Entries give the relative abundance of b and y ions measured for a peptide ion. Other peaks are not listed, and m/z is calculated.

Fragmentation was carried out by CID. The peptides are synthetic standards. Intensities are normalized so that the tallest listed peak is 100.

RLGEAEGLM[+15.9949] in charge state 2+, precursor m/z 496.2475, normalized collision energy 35
(166.053,37) y1; (270.192,2) b2; (279.137,7) y2; (327.214,1) b3; (336.159,20) y3
(413.725,8) b8^2; (456.257,12) b4; (465.201,12) y4; (527.294,12) b5; (536.238,7) y5
(656.336,34) b6; (713.358,11) b7; (722.303,2) y7; (826.442,100) b8

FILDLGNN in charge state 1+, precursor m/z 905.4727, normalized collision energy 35
(304.125,5) y3; (374.244,9) b3; (417.209,33) y4; (489.271,58) b4; (532.236,46) y5
(602.355,100) b5; (645.320,66) y6; (659.376,58) b6; (758.404,17) y7; (773.419,97) b7

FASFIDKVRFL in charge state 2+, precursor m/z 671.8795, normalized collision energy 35
(219.113,5) b2; (279.170,3) y2; (306.145,7) b3; (331.721,1) y5^2; (389.235,2) y6^2
(405.213,1) b7^2; (435.271,39) y3; (445.777,11) y7^2; (453.213,4) b4; (454.747,4) b8^2
(519.311,23) y8^2; (532.798,45) b9^2; (534.340,34) y4; (562.827,100) y9^2; (566.297,6) b5
(598.345,16) y10^2; (606.332,49) b10^2; (662.435,59) y5; (681.324,5) b6; (777.462,79) y6
(809.419,3) b7; (890.546,48) y7; (908.488,14) b8; (1037.614,12) y8; (1064.589,4) b9
(1124.646,19) y9

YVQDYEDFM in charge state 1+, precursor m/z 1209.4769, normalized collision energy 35
(391.198,2) b3; (506.225,5) b4; (541.196,3) y4; (669.288,13) b5; (704.260,5) y5
(798.330,23) b6; (819.287,2) y6; (913.357,34) b7; (947.345,13) y7; (1060.426,100) b8

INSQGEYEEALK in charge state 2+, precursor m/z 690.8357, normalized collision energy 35
(228.134,16) b2; (260.197,4) y2; (315.166,9) b3; (331.234,6) y3; (376.695,1) y6^2
(441.216,1) y7^2; (443.225,7) b4; (460.277,12) y4; (500.246,3) b5; (533.756,6) y9^2
(577.272,27) y10^2; (589.319,18) y5; (629.289,8) b6; (634.294,17) y11^2; (752.383,33) y6
(792.352,4) b7; (881.425,14) y7; (921.395,4) b8; (938.447,100) y8; (1050.438,5) b9
(1066.505,20) y9; (1121.475,5) b10; (1153.537,80) y10; (1234.559,13) b11; (1267.580,4) y11

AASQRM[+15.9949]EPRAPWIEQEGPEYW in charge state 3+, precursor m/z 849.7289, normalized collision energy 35
(368.160,9) y2; (497.203,1) y3; (522.256,4) b9^2; (557.775,6) b10^2; (594.256,8) y4
(606.301,4) b11^2; (651.277,13) y5; (661.309,3) b6; (699.341,19) b12^2; (755.883,43) b13^2
(780.320,10) y6; (790.351,30) b7; (820.404,27) b14^2; (830.891,5) y13^2; (879.418,6) y14^2
(884.433,32) b15^2; (887.404,2) b8; (908.378,7) y7; (943.939,2) y15^2; (948.955,69) b16^2
(977.465,41) b17^2; (1017.457,3) y16^2; (1025.992,3) b18^2; (1037.421,9) y8; (1043.505,3) b9
(1090.513,100) b19^2; (1095.507,2) y17^2; (1114.542,2) b10; (1150.505,4) y9; (1172.045,91) b20^2
(1203.053,4) y19^2; (1433.637,2) y11

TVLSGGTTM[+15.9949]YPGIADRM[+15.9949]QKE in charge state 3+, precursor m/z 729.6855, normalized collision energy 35
(314.207,3) b3; (401.239,2) b4; (580.790,3) y10^2; (616.330,1) b7; (662.322,2) y11^2
(707.350,3) y5; (786.363,9) y13^2; (836.887,7) y14^2; (865.398,18) y15^2; (893.909,43) y16^2
(937.425,69) y17^2; (993.967,100) y18^2; (1020.498,2) b19^2